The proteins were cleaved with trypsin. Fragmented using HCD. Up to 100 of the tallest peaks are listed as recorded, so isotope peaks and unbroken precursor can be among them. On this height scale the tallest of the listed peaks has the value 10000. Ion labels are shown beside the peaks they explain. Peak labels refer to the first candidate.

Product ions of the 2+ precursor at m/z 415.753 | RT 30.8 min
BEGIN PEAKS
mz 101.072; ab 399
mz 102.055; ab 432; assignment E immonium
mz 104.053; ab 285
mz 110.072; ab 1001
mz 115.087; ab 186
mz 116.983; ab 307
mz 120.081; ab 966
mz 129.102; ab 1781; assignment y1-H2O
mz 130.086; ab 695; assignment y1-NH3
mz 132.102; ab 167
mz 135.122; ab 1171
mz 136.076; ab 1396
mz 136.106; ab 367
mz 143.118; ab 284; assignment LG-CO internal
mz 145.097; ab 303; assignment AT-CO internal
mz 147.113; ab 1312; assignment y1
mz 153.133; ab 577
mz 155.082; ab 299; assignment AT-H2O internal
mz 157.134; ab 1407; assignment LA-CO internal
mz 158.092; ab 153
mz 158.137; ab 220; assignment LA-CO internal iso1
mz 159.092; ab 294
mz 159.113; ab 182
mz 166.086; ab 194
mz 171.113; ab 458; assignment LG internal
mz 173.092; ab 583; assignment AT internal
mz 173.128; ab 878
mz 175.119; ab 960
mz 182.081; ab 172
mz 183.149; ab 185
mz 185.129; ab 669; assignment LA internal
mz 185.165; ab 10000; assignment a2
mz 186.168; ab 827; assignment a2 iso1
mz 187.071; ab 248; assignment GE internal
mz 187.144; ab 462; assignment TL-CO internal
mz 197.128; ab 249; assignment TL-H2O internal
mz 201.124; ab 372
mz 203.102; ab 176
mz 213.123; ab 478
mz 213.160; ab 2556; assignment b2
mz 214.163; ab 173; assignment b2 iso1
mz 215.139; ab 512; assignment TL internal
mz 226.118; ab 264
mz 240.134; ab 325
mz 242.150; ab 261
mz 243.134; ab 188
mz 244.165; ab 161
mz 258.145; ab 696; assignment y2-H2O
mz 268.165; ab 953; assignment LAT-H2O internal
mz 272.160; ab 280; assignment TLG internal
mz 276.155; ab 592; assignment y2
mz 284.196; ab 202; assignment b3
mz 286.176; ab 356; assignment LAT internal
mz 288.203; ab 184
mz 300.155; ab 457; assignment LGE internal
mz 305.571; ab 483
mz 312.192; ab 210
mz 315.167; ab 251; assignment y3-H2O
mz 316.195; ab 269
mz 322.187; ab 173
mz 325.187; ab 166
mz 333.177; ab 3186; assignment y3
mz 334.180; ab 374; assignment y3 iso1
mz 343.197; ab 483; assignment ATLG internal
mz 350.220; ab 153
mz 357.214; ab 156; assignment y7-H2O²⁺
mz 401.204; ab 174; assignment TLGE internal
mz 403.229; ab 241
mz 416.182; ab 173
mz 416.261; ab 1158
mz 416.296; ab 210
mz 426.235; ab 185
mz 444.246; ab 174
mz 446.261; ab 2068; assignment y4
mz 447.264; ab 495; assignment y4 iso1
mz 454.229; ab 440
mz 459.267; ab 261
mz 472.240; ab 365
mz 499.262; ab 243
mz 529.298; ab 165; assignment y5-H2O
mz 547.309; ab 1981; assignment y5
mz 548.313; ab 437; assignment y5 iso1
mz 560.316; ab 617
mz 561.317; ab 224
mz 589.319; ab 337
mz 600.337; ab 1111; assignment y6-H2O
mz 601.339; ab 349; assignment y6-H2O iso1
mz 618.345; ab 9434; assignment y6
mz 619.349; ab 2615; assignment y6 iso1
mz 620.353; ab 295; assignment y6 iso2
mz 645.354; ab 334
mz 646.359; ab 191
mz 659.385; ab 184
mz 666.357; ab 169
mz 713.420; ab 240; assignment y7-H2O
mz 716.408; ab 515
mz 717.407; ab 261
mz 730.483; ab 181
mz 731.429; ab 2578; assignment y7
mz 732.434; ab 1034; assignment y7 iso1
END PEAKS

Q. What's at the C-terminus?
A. Lysine, K.

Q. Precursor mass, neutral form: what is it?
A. 829.491 Da, found by subtracting 1.00728 from the m/z and multiplying the difference by 2.

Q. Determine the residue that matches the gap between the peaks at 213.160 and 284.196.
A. The gap is 71.036, which matches alanine (A), residue mass 71.037.

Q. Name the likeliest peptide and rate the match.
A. VLATLGEK - 0.99

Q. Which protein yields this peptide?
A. Myosin light chain 4 (Myl4, P09541), residues 154 to 161 (other genes whose proteins hold it: 1).

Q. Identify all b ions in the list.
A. b2 and b3.